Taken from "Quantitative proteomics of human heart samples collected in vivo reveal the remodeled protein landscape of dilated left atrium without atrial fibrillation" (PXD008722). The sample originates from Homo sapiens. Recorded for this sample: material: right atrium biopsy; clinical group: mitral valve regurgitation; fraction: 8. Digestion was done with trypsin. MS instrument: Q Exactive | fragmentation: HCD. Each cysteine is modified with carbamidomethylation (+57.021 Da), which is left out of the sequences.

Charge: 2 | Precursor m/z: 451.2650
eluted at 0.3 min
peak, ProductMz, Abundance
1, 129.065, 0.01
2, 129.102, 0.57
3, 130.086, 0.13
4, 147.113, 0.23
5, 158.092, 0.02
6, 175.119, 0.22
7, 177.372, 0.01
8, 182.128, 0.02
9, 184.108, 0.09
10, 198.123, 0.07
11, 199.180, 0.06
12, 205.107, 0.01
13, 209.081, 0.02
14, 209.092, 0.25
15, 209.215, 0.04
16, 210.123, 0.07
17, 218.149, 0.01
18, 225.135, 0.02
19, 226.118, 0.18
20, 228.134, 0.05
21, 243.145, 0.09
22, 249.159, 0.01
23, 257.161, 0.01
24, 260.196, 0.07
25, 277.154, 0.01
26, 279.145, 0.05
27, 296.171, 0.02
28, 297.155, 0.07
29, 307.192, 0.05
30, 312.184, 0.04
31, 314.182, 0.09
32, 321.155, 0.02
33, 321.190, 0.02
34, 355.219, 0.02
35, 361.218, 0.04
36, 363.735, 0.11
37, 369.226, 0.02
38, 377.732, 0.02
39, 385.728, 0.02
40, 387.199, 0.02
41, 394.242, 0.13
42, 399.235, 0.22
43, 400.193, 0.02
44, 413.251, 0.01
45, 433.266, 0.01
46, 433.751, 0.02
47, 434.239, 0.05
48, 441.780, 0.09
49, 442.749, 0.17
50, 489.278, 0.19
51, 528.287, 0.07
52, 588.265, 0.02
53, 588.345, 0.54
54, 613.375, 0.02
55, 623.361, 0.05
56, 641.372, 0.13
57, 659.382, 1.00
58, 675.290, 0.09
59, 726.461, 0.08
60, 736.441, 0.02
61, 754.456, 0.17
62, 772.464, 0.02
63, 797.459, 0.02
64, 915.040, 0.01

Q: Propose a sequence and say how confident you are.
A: NKAVQSVR
Certainty: 99%

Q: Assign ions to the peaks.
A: 158.092: y1-NH3; 175.119: y1; 198.123: b4-H2O 2+; 225.135: b2-H2O; 226.118: b2-NH3; 228.134: int(VQ); 243.145: b2; 257.161: y2-NH3; 296.171: b3-H2O; 297.155: b3-NH3; 314.182: b3; 321.190: y6-H2O 2+; 361.218: y3; 385.728: y7-NH3 2+; 394.242: y7 2+; 413.251: b4; 442.749: prec-NH3 2+; 489.278: y4; 588.345: y5; 641.372: y6-H2O; 659.382: y6